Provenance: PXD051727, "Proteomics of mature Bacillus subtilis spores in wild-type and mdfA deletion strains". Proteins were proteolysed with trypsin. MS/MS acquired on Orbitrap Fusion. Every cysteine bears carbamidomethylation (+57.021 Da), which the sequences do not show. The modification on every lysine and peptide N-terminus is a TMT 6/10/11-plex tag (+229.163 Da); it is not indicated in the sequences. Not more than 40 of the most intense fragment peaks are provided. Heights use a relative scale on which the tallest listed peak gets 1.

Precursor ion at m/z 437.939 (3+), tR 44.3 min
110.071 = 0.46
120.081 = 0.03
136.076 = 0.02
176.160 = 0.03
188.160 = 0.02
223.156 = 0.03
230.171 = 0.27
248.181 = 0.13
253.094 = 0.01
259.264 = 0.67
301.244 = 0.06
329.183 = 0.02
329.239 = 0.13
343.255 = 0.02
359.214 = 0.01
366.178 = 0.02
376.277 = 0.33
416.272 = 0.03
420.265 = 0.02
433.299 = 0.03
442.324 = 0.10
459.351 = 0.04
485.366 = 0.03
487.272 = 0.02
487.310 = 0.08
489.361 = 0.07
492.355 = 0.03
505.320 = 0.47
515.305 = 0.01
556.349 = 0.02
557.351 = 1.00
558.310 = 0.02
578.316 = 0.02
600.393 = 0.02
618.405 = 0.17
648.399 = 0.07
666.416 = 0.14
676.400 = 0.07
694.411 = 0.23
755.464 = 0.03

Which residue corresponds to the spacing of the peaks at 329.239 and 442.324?
Between the peaks lies a gap of 113.085, matching leucine or isoleucine (L/I), for which the residue mass is 113.084.

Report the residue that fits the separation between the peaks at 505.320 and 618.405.
The spacing comes out at 113.085. That corresponds to leucine or isoleucine (L/I), residue mass 113.084.

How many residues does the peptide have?
Length: 7 residues.

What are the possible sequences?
{"VLDHIEK": "confident"}

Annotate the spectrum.
m/z 110.071: Imm-H
m/z 230.171: tag ion
m/z 253.094: DH internal
m/z 301.244: a1
m/z 329.239: b1
m/z 366.178: LDH internal
m/z 376.277: y1
m/z 442.324: b2
m/z 487.310: y2-H2O
m/z 505.320: y2
m/z 557.351: b3
m/z 600.393: y3-H2O
m/z 618.405: y3
m/z 666.416: a4
m/z 676.400: b4-H2O
m/z 694.411: b4
m/z 755.464: y4

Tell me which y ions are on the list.
y1, y2, y3 and y4.